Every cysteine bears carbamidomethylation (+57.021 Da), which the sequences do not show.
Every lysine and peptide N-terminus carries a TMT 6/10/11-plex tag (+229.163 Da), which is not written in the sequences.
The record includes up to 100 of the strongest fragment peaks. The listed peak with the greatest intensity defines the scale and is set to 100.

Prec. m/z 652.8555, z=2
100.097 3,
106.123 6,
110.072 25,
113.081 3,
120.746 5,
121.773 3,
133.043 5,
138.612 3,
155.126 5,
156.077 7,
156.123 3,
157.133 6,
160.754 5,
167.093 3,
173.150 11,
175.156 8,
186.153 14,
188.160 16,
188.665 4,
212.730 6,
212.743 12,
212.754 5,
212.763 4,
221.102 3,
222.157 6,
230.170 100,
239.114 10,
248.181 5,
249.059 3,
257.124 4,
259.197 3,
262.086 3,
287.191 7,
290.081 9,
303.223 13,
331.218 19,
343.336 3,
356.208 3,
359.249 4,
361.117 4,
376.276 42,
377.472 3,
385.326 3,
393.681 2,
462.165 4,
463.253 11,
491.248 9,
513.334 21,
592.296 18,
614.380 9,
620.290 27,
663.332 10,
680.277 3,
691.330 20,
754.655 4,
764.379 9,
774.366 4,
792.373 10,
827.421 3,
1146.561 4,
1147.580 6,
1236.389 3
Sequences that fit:
- TCEATHK, confident, 99%
Elemental formula: C49[13C]8H95N13[15N]2O17S
Calculated monoisotopic mass: 1303.6960 Da
Precursor error: +0.3 ppm
Backbone bonds with an ion: 6 of 6
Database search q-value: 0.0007
Measured neutral mass: 1303.696 Da
Peptide ends: one end was not made by the enzyme
Order not fixed by the main ion series: none
Identified fragments: 230.17 (whole tag), 376.28 (y1), 620.29 (b3), 110.07 (immonium H), 513.33 (y2), 691.33 (b4), 331.22 (b1), 592.30 (a3), 303.22 (a1), 463.25 (a2), 792.37 (b5), 663.33 (a4), 614.38 (y3), 491.25 (b2), 764.38 (a5), 133.04 (immonium C(cam)), 361.12 (int(CEA)), 462.17 (int(CEAT)), 774.37 (b5-H2O), 359.25 (y1-NH3)

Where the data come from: The sample was prepared from Homo sapiens. Conditions of this sample: strain: HEK293; material: cell lysate; treatment: anti-myc co-immunoprecipitation (PMP22 bait); extract: anti-myc immunoprecipitate; method: TMT 6-plex, MudPIT LC-MS/MS. The proteins were cleaved with trypsin. These are HCD spectra.